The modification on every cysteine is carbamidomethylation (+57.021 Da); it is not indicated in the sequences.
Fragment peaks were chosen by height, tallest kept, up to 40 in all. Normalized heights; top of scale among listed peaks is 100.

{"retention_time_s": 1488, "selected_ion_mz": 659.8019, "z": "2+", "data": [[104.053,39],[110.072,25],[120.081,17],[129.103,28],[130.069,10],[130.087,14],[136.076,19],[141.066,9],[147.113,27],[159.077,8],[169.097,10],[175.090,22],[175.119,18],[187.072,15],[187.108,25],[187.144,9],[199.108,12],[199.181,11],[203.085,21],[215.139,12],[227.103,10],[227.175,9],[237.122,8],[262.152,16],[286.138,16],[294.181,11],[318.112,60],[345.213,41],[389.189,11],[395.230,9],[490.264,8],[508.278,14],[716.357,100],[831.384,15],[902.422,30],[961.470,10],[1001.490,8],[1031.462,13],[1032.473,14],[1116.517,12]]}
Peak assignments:
- 175.119: y1 +R
- 262.152: y2 +S
- 490.264: y4 +VE
- 716.357: y6 +PE
- 831.384: y7 +D
- 902.422: y8 +A
- 1001.490: y9 +V
- 1116.517: y10 +D
- 203.085: b2 +MA
- 318.112: b3 +D
- 175.090: a2
- 159.077: internal-AD-CO
- 187.072: internal-AD
- 199.108: internal-PE-CO
- 227.103: internal-PE
- 286.138: internal-ADV
- 104.053: immonium M
Sequences that fit:
1. MADVADPEVESR [near certain, 99%]
Elemental formula: C53H87N15O22S
Theoretical neutral mass: 1317.5871 Da
Precursor error: +1.6 ppm
Explained intensity: 54%
Bond coverage: 8 of 11
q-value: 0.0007

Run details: Digest: trypsin. Fragmentation: HCD.